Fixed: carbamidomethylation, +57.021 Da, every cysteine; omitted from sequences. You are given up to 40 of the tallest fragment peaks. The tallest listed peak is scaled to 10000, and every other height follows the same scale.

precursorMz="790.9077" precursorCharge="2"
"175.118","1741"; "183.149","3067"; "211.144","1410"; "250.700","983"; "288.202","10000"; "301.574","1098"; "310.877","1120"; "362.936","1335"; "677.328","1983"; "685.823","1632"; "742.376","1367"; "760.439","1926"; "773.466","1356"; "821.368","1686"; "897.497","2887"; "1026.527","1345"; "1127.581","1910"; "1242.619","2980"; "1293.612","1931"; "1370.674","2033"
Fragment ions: [(175.118, "y1 +R"), (288.202, "y2 +L"), (760.439, "y6"), (897.497, "y7 +H"), (1026.527, "y8 +E"), (1127.581, "y9 +T"), (1242.619, "y10 +D"), (1370.674, "y11 +Q"), (742.376, "y12^2 +L"), (211.144, "b2 +PL"), (821.368, "b7"), (1293.612, "b11"), (677.328, "y11-NH3^2"), (183.149, "a2")]
Suggested sequence: PLQDTEHLIMDLR [high]
Molecular formula: C68H113N19O22S
Error: -1.3 ppm
Backbone bonds with an ion: 9 of 12
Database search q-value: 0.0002
Protein's organism: Homo sapiens
Neutral mass: 1579.801 Da
Cleavage: one end was not made by the enzyme
Order taken from the database: L8-D11

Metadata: The sample originates from Homo sapiens. Sample details: material: retinal pigment epithelium, organelle-enriched fraction; clinical group: early AMD (Minnesota Grading System stage 2). Enzyme: trypsin. What were the spectra measured on? Orbitrap Fusion Lumos.